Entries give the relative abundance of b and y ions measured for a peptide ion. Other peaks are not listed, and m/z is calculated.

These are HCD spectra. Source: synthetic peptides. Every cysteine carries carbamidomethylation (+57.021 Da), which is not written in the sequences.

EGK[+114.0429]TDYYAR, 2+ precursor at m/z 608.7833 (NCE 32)
* 175.119,23 "y1"
* 246.156,19 "y2"
* 409.219,26 "y3"
* 429.209,18 "b3"
* 515.751,11 "y7^2+"
* 530.257,2 "b4"
* 544.262,3 "y8^2+"
* 572.283,47 "y4"
* 687.310,53 "y5"
* 788.357,100 "y6"
* 1030.495,3 "y7"

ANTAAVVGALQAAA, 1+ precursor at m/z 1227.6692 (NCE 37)
* 161.092,9 "y2"
* 186.087,35 "b2"
* 287.135,82 "b3"
* 358.172,100 "b4"
* 429.209,77 "b5"
* 528.278,34 "b6"
* 627.346,10 "b7"
* 684.367,22 "b8"

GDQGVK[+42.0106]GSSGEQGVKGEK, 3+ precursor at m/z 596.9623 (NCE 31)
* 147.113,5 "y1"
* 173.056,11 "b2"
* 276.155,1 "y2"
* 301.114,7 "b3"
* 309.184,1 "y6^2+"
* 333.177,12 "y3"
* 358.136,9 "b4"
* 373.214,2 "y7^2+"
* 457.204,4 "b5"
* 461.272,10 "y4"
* 466.246,5 "y9^2+"
* 509.762,9 "y10^2+"
* 553.278,10 "y11^2+"
* 581.789,74 "y12^2+"
* 617.362,12 "y6"
* 627.310,3 "b6"
* 666.841,100 "y13^2+"
* 716.376,14 "y14^2+"
* 744.886,51 "y15^2+"
* 808.916,4 "y16^2+"
* 874.463,3 "y8"
* 931.484,7 "y9"
* 1018.516,8 "y10"
* 1105.548,5 "y11"
* 1162.570,16 "y12"
* 1332.675,2 "y13"

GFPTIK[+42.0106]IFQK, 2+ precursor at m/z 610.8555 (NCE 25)
* 147.113,2 "y1"
* 205.097,3 "b2"
* 275.171,2 "y2"
* 422.240,3 "y3"
* 508.811,100 "y8^2+"
* 535.324,2 "y4"
* 705.429,5 "y5"
* 799.471,1 "b7"
* 818.513,4 "y6"
* 919.561,4 "y7"
* 1016.614,11 "y8"

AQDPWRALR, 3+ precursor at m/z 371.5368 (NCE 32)
* 175.119,12 "y1"
* 200.103,4 "b2"
* 258.174,2 "y4^2+"
* 288.203,2 "y2"
* 351.214,4 "y5^2+"
* 359.240,5 "y3"
* 399.740,100 "y6^2+"
* 457.254,4 "y7^2+"
* 521.283,4 "y8^2+"

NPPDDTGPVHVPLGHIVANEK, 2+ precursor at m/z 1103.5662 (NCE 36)
* 147.113,12 "y1"
* 212.103,22 "b2"
* 276.155,24 "y2"
* 390.198,42 "y3"
* 461.235,70 "y4"
* 560.304,70 "y5"
* 673.388,30 "y6"
* 767.376,16 "b15^2+"
* 810.447,19 "y7"
* 867.468,13 "y8"
* 893.400,15 "b9"
* 1030.459,34 "b10"
* 1046.545,16 "y20^2+"
* 1077.605,100 "y10"
* 1129.527,20 "b11"
* 1176.674,20 "y11"
* 1566.875,15 "y15"

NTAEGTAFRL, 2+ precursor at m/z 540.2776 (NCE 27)
* 132.102,3 "y1"
* 216.098,71 "b2"
* 287.135,15 "b3"
* 288.203,4 "y2"
* 397.214,1 "y7^2+"
* 416.178,9 "b4"
* 432.732,2 "y8^2+"
* 435.271,11 "y3"
* 483.256,4 "y9^2+"
* 506.309,15 "y4"
* 607.356,13 "y5"
* 664.378,82 "y6"
* 793.420,84 "y7"
* 864.457,100 "y8"
* 965.505,3 "y9"

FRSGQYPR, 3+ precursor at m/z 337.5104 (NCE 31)
* 136.589,8 "y2^2+"
* 175.119,58 "y1"
* 218.121,1 "y3^2+"
* 224.619,1 "b4^2+"
* 272.172,100 "y2"
* 288.648,1 "b5^2+"
* 304.177,12 "b2"
* 370.180,1 "b6^2+"
* 391.209,3 "b3"
* 432.228,6 "y7^2+"
* 435.235,28 "y3"
* 448.230,21 "b4"
* 576.289,35 "b5"

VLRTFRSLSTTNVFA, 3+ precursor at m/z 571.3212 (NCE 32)
* 237.123,20 "y2"
* 581.341,4 "b10^2+"
* 631.864,7 "b11^2+"
* 688.886,100 "b12^2+"
* 738.420,55 "b13^2+"
* 811.954,4 "b14^2+"

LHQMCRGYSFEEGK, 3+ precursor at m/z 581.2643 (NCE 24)
* 204.134,15 "y2"
* 251.150,40 "b2"
* 379.209,5 "b3"
* 682.292,15 "y11^2+"
* 705.308,10 "b11^2+"
* 746.321,100 "y12^2+"
* 769.829,15 "b12^2+"
* 798.340,5 "b13^2+"

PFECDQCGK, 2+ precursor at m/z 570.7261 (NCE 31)
* 147.113,10 "y1"
* 204.134,10 "y2"
* 245.128,46 "b2"
* 364.165,23 "y3"
* 374.171,14 "b3"
* 492.223,17 "y4"
* 522.200,3 "y8^2+"
* 607.250,17 "y5"
* 649.229,14 "b5"
* 767.281,48 "y6"
* 896.324,100 "y7"
* 1043.392,97 "y8"

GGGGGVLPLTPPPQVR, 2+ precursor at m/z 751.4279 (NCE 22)
* 385.183,15 "b6"
* 498.267,57 "b7"
* 502.798,5 "y9^2+"
* 559.340,14 "y10^2+"
* 595.320,2 "b8"
* 596.352,2 "y5"
* 693.404,60 "y6"
* 694.406,13 "y14^2+"
* 708.404,8 "b9"
* 794.452,11 "y7"
* 809.452,43 "b10"
* 907.536,3 "y8"
* 1004.589,100 "y9"
* 1117.673,12 "y10"